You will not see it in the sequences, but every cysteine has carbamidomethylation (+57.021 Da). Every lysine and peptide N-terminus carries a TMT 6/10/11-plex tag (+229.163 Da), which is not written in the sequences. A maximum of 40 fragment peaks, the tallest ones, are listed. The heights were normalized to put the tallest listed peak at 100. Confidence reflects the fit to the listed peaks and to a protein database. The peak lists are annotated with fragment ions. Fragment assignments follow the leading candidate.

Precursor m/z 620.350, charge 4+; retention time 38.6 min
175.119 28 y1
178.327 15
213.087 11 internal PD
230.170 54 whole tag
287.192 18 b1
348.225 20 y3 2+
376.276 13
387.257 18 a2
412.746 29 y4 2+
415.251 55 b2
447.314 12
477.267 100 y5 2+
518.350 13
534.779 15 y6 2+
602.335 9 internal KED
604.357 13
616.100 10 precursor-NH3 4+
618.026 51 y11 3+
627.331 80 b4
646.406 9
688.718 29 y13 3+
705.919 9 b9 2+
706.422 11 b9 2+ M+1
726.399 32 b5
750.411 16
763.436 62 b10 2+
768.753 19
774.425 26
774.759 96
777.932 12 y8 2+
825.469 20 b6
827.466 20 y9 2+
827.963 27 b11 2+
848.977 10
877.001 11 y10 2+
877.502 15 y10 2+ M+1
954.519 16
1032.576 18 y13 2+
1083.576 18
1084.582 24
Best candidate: GQPDVVVKEDEEYKR (99%)
PTMs: only the fixed ones; Formula: C101[13C]12H183N24[15N]3O34; Share of listed intensity explained: 72%; Bond coverage: 11 of 14; Protein match: Acetyl-CoA acetyltransferase, mitochondrial (ACAT1, P24752); Position in protein: 244-258; Precursor neutral mass: 2477.371 Da; Order taken from the database: P3-D4, K8-E9, Y13-K14

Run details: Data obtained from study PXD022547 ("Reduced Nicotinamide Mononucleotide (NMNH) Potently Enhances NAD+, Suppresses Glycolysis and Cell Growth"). In terms of species, the sample is from Homo sapiens. Experimental condition: material: cultured cells. Digested with trypsin. Spectra were acquired by HCD fragmentation; the instrument was Orbitrap Fusion Lumos.